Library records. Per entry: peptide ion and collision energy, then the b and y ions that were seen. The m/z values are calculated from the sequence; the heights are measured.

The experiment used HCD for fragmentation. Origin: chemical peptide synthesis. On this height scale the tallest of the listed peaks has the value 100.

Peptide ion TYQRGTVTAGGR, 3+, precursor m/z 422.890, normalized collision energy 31
175.1190	9	y1
180.6031	2	y4 2+
231.1270	3	y5 2+
232.1404	3	y2
265.1183	5	b2
275.1426	1	b4 2+
280.6612	1	y6 2+
289.1619	38	y3
303.6534	1	b5 2+
354.1772	2	b6 2+
359.6957	1	y8 2+
360.1990	51	y4
393.1768	1	b3
403.7114	1	b7 2+
437.7463	7	y9 2+
454.2352	1	b8 2+
461.2467	68	y5
501.7756	100	y10 2+
549.2780	2	b4
560.3151	9	y6
583.3073	41	y11 2+
606.2994	4	b5
661.3628	2	y7
707.3471	21	b6
718.3842	6	y8
806.4155	10	b7
907.4632	1	b8

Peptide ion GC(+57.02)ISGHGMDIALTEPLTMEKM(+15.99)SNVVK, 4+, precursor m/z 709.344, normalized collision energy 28
147.1128	19	y1
218.0594	23	b2
246.1812	11	y2
458.1760	6	b9 2+
464.9124	8	y12 3+
550.2366	11	b11 2+
591.7965	27	y10 2+
648.3385	6	y11 2+
693.3600	7	y6
696.8649	100	y12 2+
761.3862	19	y13 2+
787.3935	5	y21 3+
806.4006	5	y22 3+
811.9100	43	y14 2+
821.4550	7	y7
835.4113	8	y23 3+
868.4521	27	y15 2+
873.1060	11	y24 3+
877.4160	5	b17 2+
903.9706	21	y16 2+
915.3447	26	b9
950.4976	12	y8
1028.4288	19	b10
1071.5050	5	b20 2+
1099.4659	31	b11
1182.5857	20	y10
1212.5500	7	b12
1392.7225	6	y12

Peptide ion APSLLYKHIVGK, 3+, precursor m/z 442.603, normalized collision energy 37
147.1128	29	y1
169.0972	28	b2
204.1343	100	y2
256.1292	6	b3
277.1765	23	y5 2+
303.2027	56	y3
341.2239	5	y6 2+
369.2133	2	b4
416.2867	31	y4
422.7556	15	y7 2+
479.2976	23	y8 2+
535.8397	8	y9 2+
553.3456	57	y5
579.3557	16	y10 2+
681.4406	35	y6
844.5040	41	y7
957.5880	20	y8
1070.6721	2	y9
1157.7041	2	y10

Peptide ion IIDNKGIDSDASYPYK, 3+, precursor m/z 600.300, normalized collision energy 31
147.1128	24	y1
227.1754	30	b2
310.1761	12	y2
342.2024	3	b3
407.2289	100	y3
435.2400	2	b8 2+
456.2453	2	b4
536.2695	3	b10 2+
570.2922	18	y4
584.3402	2	b5
608.2800	1	y11 2+
641.3617	9	b6
657.3243	20	y5
672.3275	24	y12 2+
728.3614	22	y6
729.3490	35	y13 2+
754.4457	2	b7
786.8625	67	y14 2+
843.3883	52	y7
843.4045	52	y15 2+
869.4727	2	b8
930.4203	16	y8
1045.4473	23	y9
1071.5317	2	b10
1158.5314	7	y10
1215.5529	35	y11
1343.6478	2	y12

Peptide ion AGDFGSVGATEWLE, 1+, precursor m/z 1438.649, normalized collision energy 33
244.0928	76	b3
391.1612	38	b4
448.1827	100	b5
535.2147	83	b6
634.2831	71	b7
762.3417	35	b9

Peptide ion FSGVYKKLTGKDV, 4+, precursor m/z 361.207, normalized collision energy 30
118.0863	24	y1
233.1132	19	y2
235.1077	17	b2
361.2082	55	y3
403.2397	26	y11 3+
418.2296	32	y4
432.2504	23	y12 3+
444.7793	28	y8 2+
519.2773	39	y5
526.3110	100	y9 2+
575.8452	15	y10 2+
604.3559	57	y11 2+
632.3614	23	y6
760.4564	24	y7

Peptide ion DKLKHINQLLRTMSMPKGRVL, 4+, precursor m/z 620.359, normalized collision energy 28
132.1019	12	y1
244.1292	17	b2
335.2239	47	y6 2+
340.1894	3	y9 3+
357.2133	15	b3
444.2929	12	y4
485.3082	7	b4
489.2800	3	b8 2+
531.3082	4	b13 3+
543.9812	4	y14 3+
560.3189	14	b14 3+
572.3879	11	y5
581.9955	11	y15 3+
619.6902	43	y16 3+
665.3765	100	y17 3+
669.4406	32	y6
694.8969	6	y12 2+
708.0748	48	y18 3+
745.7695	51	y19 3+
751.4389	5	y13 2+
796.4587	5	b13 2+
815.4682	8	y14 2+
839.9747	17	b14 2+
872.4897	12	y15 2+
905.4949	22	b15 2+
929.0317	9	y16 2+
997.5612	5	y17 2+

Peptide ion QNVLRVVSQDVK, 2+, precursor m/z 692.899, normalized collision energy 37
147.1128	59	y1
243.1088	12	b2
246.1812	37	y2
342.1772	6	b3
361.2082	4	y3
576.2988	4	y5
611.3624	7	b5
809.4992	5	b7
1024.5898	6	b9
1139.6167	100	b10

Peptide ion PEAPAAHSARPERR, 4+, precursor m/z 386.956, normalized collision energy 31
175.1190	51	y1
227.1026	21	b2
298.1397	27	b3
336.8531	15	y8 3+
416.5620	100	y11 3+
436.2465	57	y7 2+
440.2411	16	y12 3+
466.2296	16	b5
504.7759	37	y8 2+
540.2945	31	y9 2+
575.8130	56	y10 2+
624.3394	39	y11 2+

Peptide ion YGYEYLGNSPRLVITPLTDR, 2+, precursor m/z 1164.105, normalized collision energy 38
175.1190	100	y1
221.0921	21	b2
290.1459	9	y2
384.1554	26	b3
391.1936	7	y3
513.1980	26	b4
601.3304	33	y5
640.8879	15	y11 2+
676.2613	5	b5
684.4039	7	y12 2+
702.3781	17	y6
741.4254	1	y13 2+
769.9361	4	y14 2+
815.4622	13	y7
826.4781	2	y15 2+
908.0098	17	y16 2+
914.5306	12	y8
972.5311	2	y17 2+
1027.6146	14	y9
1054.0627	2	y18 2+
1082.5735	1	y19 2+

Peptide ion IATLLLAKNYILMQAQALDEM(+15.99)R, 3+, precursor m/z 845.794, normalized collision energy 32
175.1190	26	y1
185.1284	27	b2
286.1761	32	b3
322.1544	28	y2
399.2602	58	b4
451.1969	40	y3
469.8053	8	b9 2+
512.3442	58	b5
551.3370	21	b10 2+
566.2239	60	y4
607.8790	21	b11 2+
625.4283	27	b6
664.4210	17	b12 2+
679.3079	79	y5
696.4655	37	b7
750.3451	87	y6
824.5604	15	b8
829.4891	10	b15 2+
878.4036	79	y7
938.6033	71	b9
949.4407	97	y8
1077.4994	53	y9
1101.6666	100	b10
1208.5398	36	y10
1214.7507	67	b11
1321.6239	24	y11
1327.8348	38	b12
1434.7080	8	y12
1458.8752	15	b13

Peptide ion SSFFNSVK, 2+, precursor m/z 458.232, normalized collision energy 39
147.1128	58	y1
175.0713	42	b2
246.1812	34	y2
297.6659	1	y5 2+
322.1397	1	b3
333.2133	51	y3
371.2001	1	y6 2+
447.2562	60	y4
583.2511	1	b5
594.3246	100	y5
741.3930	31	y6
828.4250	6	y7

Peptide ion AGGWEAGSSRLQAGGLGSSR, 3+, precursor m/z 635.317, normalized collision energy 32
129.0659	4	b2
175.1190	2	y1
186.0873	3	b3
372.1666	7	b4
406.2045	2	y4
501.2092	6	b5
536.7621	1	b11 2+
551.3098	2	y11 2+
572.2463	2	b6
576.3100	2	y6
594.8258	7	y12 2+
633.3315	5	y7
638.3419	12	y13 2+
666.8525	66	y14 2+
702.3711	100	y15 2+
704.3686	5	y8
766.8924	81	y16 2+
778.3842	2	b17 2+
832.4272	3	y9
859.9321	6	y17 2+
888.4428	6	y18 2+
916.9536	2	y19 2+
945.5112	3	y10

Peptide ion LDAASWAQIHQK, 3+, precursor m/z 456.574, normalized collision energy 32
147.1128	49	y1
229.1183	74	b2
275.1714	23	y2
300.1554	16	b3
362.7086	8	y6 2+
412.2303	63	y3
455.7483	26	y7 2+
499.2643	57	y8 2+
525.3143	28	y4
534.7829	39	y9 2+
547.2749	6	b10 2+
570.3015	20	y10 2+
627.8149	25	y11 2+
653.3729	41	y5
724.4100	100	y6
910.4894	30	y7
997.5214	31	y8
1068.5585	7	y9